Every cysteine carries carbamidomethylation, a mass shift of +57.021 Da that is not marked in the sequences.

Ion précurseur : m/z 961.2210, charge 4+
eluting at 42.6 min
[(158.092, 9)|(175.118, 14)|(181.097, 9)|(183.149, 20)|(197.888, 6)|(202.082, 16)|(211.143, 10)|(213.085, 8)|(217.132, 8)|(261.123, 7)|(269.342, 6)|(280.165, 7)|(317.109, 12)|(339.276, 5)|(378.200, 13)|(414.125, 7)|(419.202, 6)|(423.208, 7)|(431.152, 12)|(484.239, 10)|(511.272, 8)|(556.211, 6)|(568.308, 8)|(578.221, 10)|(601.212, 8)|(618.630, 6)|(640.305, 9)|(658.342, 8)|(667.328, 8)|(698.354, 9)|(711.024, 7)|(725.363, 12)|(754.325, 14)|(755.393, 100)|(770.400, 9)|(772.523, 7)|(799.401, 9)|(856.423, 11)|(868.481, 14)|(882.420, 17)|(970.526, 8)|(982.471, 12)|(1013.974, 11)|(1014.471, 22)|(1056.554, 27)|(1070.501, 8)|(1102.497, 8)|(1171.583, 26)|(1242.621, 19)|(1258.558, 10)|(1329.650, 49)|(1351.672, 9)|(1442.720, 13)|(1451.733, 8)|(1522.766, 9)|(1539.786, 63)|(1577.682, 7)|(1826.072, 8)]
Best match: KFM[Oxidation]AEMKPNSVAVFNSNDIYPISADSTLPFAQHR
Probability: 55%
Close rivals: KFMAEM[Oxidation]KPNSVAVFNSNDIYPISADSTLPFAQHR [45%]
The fragments leave the site open.
Ions assigned, assuming the first:
m/z 755.393: y6+
m/z 1539.786: y14+
m/z 1329.650: y12+
m/z 1056.554: y9+
m/z 1171.583: y10+
m/z 1014.471: b18++ 13C
m/z 183.149: int PI-CO
m/z 1242.621: y11+
m/z 882.420: b7+
m/z 202.082: int NS
m/z 868.481: y7+
m/z 754.325: b6+
m/z 175.118: y1+
m/z 378.200: y6++
m/z 725.363: b13++
m/z 317.109: int SND
m/z 431.152: int NSND
m/z 1013.974: b18++
m/z 484.239: int PISAD
m/z 211.143: int PI
m/z 1522.766: y14-NH3+
m/z 640.305: b11++
m/z 158.092: y1-NH3+
m/z 770.400: y14++
m/z 568.308: int PNSVAV
m/z 658.342: y5+
m/z 511.272: y4+
m/z 261.123: int YP
m/z 423.208: b3+

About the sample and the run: The sample was sourced from Flavobacterium johnsoniae UW101. Sample conditions: strain: UW101; extract: SDS-PAGE gel bands, trypsin digest. Cleavage enzyme: trypsin. The mass spectrometer used for acquisition was Orbitrap Fusion Lumos.